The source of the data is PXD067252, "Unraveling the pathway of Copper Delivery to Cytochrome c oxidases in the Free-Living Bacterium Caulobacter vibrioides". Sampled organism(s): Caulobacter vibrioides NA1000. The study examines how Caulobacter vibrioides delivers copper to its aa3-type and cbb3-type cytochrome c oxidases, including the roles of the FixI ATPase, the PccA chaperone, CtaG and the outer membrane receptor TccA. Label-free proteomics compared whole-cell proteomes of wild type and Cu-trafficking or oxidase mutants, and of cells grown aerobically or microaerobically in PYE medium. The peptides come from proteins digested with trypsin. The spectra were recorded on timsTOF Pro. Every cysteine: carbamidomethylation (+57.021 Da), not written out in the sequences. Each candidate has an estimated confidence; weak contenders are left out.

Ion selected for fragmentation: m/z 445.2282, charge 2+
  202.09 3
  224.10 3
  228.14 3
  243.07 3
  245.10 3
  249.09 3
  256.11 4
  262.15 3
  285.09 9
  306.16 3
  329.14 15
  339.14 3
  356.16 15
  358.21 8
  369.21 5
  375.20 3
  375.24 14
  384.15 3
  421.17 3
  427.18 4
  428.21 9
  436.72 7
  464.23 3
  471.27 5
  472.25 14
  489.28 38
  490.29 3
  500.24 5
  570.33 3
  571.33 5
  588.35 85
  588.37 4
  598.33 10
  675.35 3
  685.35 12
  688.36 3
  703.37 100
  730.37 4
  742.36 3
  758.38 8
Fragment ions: 262.15 is y_2; 329.14 is internal DVN; 358.21 is y_3-NH3; 375.24 is y_3; 436.72 is parent-NH3^2+; 471.27 is y_4-H2O; 472.25 is y_4-NH3; 489.28 is y_4; 570.33 is y_5-H2O; 571.33 is y_5-NH3; 588.35 is y_5; 685.35 is y_6-H2O; 703.37 is y_6
Proposed sequence: WDVNLSR 0.99
Modified residues: none
Formula: C39H60N12O12
Backbone bonds with an ion: 5 of 6
Observed mass: 888.442 Da
Stretches of unproven order: S6-R7